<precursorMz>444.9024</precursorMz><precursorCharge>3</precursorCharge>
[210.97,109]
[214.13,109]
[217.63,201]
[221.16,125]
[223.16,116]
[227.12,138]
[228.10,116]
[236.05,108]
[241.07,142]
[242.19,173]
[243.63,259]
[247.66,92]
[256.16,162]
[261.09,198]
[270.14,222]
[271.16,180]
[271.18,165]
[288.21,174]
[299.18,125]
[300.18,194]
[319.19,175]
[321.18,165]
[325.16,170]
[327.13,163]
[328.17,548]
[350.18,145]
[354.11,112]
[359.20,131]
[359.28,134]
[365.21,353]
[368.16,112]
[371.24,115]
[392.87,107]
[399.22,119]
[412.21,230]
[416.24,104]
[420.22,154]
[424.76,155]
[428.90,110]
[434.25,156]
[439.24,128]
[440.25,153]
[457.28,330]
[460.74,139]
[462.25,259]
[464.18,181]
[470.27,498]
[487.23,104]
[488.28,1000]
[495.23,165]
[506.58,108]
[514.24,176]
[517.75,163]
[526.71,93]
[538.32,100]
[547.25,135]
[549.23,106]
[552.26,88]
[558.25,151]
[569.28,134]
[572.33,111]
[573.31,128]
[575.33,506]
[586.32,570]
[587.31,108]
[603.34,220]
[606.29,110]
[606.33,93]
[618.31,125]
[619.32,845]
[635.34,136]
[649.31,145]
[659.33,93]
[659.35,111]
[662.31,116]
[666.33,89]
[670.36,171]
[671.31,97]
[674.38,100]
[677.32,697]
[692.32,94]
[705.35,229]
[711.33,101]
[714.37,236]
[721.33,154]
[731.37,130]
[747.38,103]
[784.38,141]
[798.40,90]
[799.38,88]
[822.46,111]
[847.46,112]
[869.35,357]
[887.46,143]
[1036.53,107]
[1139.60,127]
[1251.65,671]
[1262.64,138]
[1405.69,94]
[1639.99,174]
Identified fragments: 288.21 -> y2, 488.28 -> y4, 619.32 -> y5, 747.38 -> y6, 242.19 -> b2, 457.28 -> b4, 586.32 -> b5, 714.37 -> b6, 271.18 -> y2-NH3, 470.27 -> y4-H2O, 440.25 -> b4-NH3, 514.24 -> b9-H2O++
Likeliest peptide: KISQEQMEALR 0.99
Mods: none; Elemental formula: C55H97N17O19S; Intensity explained: 24%; Cleavages seen: 6 of 10; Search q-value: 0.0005; From protein: Required for respiratory growth protein 9, mitochondrial (RRG9, P40156); Location: 80-90; Taxon: Saccharomyces cerevisiae; Neutral mass: 1331.685 Da

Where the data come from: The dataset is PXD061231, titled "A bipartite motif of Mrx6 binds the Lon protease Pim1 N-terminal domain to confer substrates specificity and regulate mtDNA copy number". Origin (species): Saccharomyces cerevisiae. Sample conditions: material: mitochondria. Cleaved with trypsin. Run on impact II. These are deconvoluted peaks, so an ion of higher charge, the precursor included, can appear at its 1+ m/z.